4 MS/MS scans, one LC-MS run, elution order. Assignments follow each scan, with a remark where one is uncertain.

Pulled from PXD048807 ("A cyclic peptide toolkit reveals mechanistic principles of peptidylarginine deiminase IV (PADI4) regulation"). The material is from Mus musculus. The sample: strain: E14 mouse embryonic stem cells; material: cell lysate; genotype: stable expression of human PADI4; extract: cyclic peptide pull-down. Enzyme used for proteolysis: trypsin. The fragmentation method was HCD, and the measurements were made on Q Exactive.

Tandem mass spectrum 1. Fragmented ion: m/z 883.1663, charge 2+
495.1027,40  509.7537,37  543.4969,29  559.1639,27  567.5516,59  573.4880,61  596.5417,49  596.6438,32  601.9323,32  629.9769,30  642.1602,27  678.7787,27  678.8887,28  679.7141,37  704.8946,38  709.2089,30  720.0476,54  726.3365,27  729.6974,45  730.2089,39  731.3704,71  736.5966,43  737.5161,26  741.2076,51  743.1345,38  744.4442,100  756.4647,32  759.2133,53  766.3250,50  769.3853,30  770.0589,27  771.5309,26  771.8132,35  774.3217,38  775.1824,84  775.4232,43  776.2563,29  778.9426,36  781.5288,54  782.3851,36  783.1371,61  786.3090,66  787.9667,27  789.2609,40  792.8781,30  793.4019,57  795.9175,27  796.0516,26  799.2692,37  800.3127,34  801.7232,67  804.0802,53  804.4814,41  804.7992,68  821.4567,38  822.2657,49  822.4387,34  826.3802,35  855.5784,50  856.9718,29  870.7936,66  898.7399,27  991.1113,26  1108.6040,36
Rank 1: no confident match
Measured neutral mass: 1764.318 Da

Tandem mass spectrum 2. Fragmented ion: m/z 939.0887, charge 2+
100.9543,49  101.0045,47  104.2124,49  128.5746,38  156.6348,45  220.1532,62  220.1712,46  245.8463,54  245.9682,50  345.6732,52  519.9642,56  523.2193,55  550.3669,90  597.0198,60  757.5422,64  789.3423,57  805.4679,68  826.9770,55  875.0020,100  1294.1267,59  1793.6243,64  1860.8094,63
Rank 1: no peptide assigned
Measured neutral mass: 1876.163 Da

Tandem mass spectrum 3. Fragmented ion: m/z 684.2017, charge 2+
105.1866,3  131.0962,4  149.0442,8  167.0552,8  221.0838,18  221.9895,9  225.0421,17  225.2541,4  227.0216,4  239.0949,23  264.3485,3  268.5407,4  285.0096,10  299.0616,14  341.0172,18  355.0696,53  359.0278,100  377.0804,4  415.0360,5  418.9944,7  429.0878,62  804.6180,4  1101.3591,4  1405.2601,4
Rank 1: no confident match
Measured neutral mass: 1366.389 Da

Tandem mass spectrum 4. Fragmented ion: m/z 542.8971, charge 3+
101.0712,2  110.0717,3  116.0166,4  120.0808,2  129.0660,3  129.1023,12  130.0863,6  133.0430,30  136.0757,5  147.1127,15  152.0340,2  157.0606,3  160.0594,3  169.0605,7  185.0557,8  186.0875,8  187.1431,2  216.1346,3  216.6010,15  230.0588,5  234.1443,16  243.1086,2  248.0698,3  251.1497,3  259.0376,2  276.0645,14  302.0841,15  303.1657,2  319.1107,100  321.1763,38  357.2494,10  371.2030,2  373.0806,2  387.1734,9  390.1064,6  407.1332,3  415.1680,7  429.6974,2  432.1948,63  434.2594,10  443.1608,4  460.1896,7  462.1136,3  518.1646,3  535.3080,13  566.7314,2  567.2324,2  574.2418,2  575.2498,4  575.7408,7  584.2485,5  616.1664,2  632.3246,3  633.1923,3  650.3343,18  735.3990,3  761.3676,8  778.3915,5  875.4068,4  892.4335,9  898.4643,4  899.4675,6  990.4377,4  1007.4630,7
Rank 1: none found
Measured neutral mass: 1625.669 Da